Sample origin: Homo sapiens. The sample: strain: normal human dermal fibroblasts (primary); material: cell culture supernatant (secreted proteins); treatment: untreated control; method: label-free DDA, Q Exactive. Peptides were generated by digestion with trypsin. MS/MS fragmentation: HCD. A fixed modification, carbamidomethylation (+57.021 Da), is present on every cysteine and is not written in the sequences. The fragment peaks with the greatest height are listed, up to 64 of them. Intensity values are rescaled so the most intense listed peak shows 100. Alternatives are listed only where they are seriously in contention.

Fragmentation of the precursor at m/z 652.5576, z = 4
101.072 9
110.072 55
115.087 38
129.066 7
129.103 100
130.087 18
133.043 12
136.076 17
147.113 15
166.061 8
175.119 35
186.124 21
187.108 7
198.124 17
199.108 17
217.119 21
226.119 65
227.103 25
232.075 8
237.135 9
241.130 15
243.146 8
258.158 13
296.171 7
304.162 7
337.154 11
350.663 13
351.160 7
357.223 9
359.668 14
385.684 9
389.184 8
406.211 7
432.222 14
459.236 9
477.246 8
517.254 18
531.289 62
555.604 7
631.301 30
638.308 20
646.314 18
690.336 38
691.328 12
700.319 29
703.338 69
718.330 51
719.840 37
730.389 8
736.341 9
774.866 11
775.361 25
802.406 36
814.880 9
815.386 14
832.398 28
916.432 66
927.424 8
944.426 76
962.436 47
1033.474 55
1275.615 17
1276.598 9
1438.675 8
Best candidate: TRVCNSPEPQYGGKACVGDVQER
Conf.: near certain
PTMs: only the fixed ones; Chemical formula: C106H171N35O38S2; Error: +1.8 ppm; Intensity explained: 75%; Source protein: Thrombospondin-2 (THBS2, P35442); Species: Homo sapiens; Order taken from the database: T1-R2, P9-Q10, G12-K14
Ions assigned:
101.072 9 imm. Q
110.072 55 ?
115.087 38 ?
129.066 7 ?
129.103 100 ?
130.087 18 ?
133.043 12 imm. C(cam)
136.076 17 imm. Y
147.113 15 ?
166.061 8 ?
175.119 35 y1
186.124 21 int. GK
187.108 7 ?
198.124 17 int. PQ-CO
199.108 17 int. PE-CO
217.119 21 ?
226.119 65 int. PQ
227.103 25 int. PE
232.075 8 int. AC
237.135 9 ?
241.130 15 b2-NH3
243.146 8 int. GGK
258.158 13 b2
296.171 7 ?
304.162 7 y2
337.154 11 ?
350.663 13 b6-H2O 2+
351.160 7 b6-NH3 2+
357.223 9 b3
359.668 14 b6 2+
385.684 9 ?
389.184 8 int. PQY
406.211 7 int. YGGK
432.222 14 y3
459.236 9 int. KACV
477.246 8 ?
517.254 18 b4
531.289 62 y4
555.604 7 ?
631.301 30 b5
638.308 20 y12 2+
646.314 18 y5
690.336 38 a6
691.328 12 ?
700.319 29 b6-H2O
703.338 69 y6
718.330 51 b6
719.840 37 y13 2+
730.389 8 ?
736.341 9 ?
774.866 11 y14-H2O 2+
775.361 25 y14-NH3 2+
802.406 36 y7
814.880 9 b15-NH3 2+
815.386 14 b7
832.398 28 y15 2+
916.432 66 a8
927.424 8 ?
944.426 76 b8
962.436 47 y8
1033.474 55 y9
1275.615 17 y12
1276.598 9 ?
1438.675 8 y13